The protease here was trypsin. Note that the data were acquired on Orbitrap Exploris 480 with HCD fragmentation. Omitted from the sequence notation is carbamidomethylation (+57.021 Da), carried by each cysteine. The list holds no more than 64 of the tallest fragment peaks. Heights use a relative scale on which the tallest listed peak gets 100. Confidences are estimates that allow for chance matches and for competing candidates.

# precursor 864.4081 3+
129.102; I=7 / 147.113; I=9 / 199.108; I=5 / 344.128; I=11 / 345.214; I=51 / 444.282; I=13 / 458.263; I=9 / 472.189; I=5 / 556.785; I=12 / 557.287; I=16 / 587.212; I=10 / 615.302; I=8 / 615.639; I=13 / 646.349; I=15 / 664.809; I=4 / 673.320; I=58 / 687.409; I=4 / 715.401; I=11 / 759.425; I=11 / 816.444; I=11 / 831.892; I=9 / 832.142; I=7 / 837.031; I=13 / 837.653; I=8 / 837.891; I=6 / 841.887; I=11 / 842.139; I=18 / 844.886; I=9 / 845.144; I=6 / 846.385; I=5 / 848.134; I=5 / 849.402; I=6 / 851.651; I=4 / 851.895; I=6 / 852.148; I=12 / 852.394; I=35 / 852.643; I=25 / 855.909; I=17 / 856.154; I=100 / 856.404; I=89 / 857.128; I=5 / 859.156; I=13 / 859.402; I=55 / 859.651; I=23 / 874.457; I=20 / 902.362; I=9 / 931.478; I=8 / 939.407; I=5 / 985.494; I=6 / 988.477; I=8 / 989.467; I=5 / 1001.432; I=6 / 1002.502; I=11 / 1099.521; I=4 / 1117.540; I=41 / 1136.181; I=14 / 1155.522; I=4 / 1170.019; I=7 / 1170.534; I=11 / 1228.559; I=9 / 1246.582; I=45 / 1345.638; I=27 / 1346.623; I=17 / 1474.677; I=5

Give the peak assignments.
147.113: y1, 345.214: y3, 444.282: y4, 646.349: y6, 759.425: y7, 874.457: y8, 1002.502: y9, 1345.638: y12, 673.320: y12++, 458.263: b4, 715.401: b7, 816.444: b8, 931.478: b9, 1117.540: b11, 1246.582: b12, 1474.677: b14, 129.102: y1-H2O, 985.494: y9-NH3, 664.809: y12-NH3++, 199.108: b2-NH3, 1099.521: b11-H2O, 1228.559: b12-H2O, 687.409: a7, 344.128: internal PMD, 472.189: internal PMDQ, 587.212: internal PMDQD

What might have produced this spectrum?
SKLESGLTN(+0.98)GEEPMDQDLSDVPTK (prob. 98%)

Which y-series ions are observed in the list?
y1, y3, y4, y6, y7, y8, y9 and y12.

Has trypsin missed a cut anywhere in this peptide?
1, located after K2.